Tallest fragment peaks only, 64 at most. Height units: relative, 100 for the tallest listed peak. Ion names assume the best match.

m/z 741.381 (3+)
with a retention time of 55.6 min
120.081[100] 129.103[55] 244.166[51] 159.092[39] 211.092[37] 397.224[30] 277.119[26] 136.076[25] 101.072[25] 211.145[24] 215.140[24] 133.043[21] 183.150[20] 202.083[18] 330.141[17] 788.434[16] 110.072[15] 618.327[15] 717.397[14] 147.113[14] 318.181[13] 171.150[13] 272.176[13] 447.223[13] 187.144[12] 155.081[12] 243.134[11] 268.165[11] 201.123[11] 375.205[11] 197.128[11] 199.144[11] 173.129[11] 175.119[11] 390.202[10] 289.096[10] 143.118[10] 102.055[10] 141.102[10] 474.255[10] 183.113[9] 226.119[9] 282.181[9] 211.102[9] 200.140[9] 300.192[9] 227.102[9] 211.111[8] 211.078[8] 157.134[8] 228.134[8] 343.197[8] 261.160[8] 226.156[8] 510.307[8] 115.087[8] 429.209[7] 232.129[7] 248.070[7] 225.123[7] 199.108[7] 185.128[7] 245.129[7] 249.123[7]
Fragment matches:
y1+ +K: 147.113
y2+ +P: 244.166
y3+ +M: 375.205
y6+ +TAA: 618.327
y7+ +V: 717.397
y8+ +A: 788.434
b2+ +SN: 202.083
b3+ +Q: 330.141
b4+ +V: 429.209
y1-H2O+: 129.103
y2-H2O+: 226.156
internal-AVTA: 343.197
internal-LFE: 390.202
immonium Q: 101.072
immonium E: 102.055
immonium F: 120.081
immonium C(cam): 133.043
Interpretation: SNQVSKLFELC[+57.0215]QAVTAAMPK
Certainty: 90%
Runners-up: none found
PTMs: carbamidomethylation on C11; Calculated mass: 2221.1235 Da; Cleavages seen: 9 of 19; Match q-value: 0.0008; Order taken from the database: S1-N2, S5-Q12, T15-A17

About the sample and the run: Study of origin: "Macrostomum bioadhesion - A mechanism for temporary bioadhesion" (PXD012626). Sample: Macrostomum lignano. The study identifies the proteins behind temporary adhesion in the flatworm Macrostomum lignano. Adhesive footprints from intact and tail-amputated worms, deglycosylated tail tissue, and lectin PNA pull-downs with blocked-lectin controls were analysed by LC-MS/MS after digestion with different proteases. Experimental condition: strain: DV1. The digest was prepared with trypsin. Instrument: Q Exactive; fragmentation: HCD.